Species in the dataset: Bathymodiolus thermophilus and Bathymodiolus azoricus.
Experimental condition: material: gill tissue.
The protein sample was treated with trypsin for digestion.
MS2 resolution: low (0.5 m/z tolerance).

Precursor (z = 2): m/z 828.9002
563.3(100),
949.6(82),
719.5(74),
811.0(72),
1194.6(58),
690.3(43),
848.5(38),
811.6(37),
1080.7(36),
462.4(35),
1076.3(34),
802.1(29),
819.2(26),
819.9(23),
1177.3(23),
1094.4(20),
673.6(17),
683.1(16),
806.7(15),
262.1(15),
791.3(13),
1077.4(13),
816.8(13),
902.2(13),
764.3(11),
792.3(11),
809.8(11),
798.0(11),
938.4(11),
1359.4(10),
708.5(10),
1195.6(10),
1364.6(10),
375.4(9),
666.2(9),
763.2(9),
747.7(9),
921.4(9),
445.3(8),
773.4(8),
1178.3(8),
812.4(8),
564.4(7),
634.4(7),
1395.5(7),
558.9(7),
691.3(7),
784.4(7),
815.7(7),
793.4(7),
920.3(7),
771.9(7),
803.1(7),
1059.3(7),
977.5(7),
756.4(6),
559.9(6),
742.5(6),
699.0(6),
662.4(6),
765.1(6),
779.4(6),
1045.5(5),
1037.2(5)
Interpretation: EYGLNMTEGVTSISR
Probability correct: 0.99
Alternatives: none
Mass error: +2.0 ppm | Explained intensity: 55% | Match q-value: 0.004 | Observed mass: 1655.786 Da
Labelled peaks:
262.1,y_2
375.4,y_3
445.3,y_4-NH3 or b_4-H2O
462.4,y_4
563.3,y_5
564.4,y_5 13C
662.4,y_6
683.1,y_13^2
690.3,b_6-H2O
708.5,b_6
719.5,y_7
764.3,y_14^2
791.3,b_7-H2O
848.5,y_8
920.3,b_8-H2O
921.4,b_8-NH3
938.4,b_8
949.6,y_9
977.5,b_9-H2O
1080.7,y_10
1094.4,b_10
1194.6,y_11
1195.6,b_11
1364.6,y_13